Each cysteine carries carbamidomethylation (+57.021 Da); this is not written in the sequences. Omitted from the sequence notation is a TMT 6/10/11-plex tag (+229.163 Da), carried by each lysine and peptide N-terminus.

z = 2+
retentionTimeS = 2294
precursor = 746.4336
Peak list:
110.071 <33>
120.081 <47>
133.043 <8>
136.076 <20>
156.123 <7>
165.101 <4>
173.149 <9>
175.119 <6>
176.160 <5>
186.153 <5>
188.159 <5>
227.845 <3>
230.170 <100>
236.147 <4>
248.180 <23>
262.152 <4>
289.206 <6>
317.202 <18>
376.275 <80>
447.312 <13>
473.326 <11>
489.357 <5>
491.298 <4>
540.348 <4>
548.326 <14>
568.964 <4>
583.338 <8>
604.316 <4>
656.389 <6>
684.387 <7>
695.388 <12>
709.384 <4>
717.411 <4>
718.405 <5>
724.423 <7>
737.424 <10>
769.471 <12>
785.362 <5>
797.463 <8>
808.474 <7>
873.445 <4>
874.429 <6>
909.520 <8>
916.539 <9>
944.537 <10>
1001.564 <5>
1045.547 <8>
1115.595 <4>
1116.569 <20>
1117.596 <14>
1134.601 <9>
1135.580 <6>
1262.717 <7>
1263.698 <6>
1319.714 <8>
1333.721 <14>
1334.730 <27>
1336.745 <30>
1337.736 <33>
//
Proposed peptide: SLH(+15.99)TLFGDK (75%)
Observed mass: 1490.853 Da
Annotation: {"H immonium": 110.071, "F immonium": 120.081, "cleaved tag": 230.170, "a1": 289.206, "b1": 317.202, "y1": 376.275, "y2": 491.298, "y3": 548.326, "b3": 583.338, "a4": 656.389, "b4": 684.387, "y4": 695.388, "p-H2O²⁺": 737.424, "a5": 769.471, "b5": 797.463, "y5": 808.474, "y6": 909.520, "a6": 916.539, "b6": 944.537, "b7": 1001.564, "y7-NH3": 1045.547, "b8": 1116.569}

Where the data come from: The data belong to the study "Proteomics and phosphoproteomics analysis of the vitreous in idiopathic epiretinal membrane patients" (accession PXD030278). Species: Homo sapiens. Recorded for this sample: material: vitreous humor. Digestion: trypsin. The spectra come from Orbitrap Exploris 480, and fragmentation was by HCD.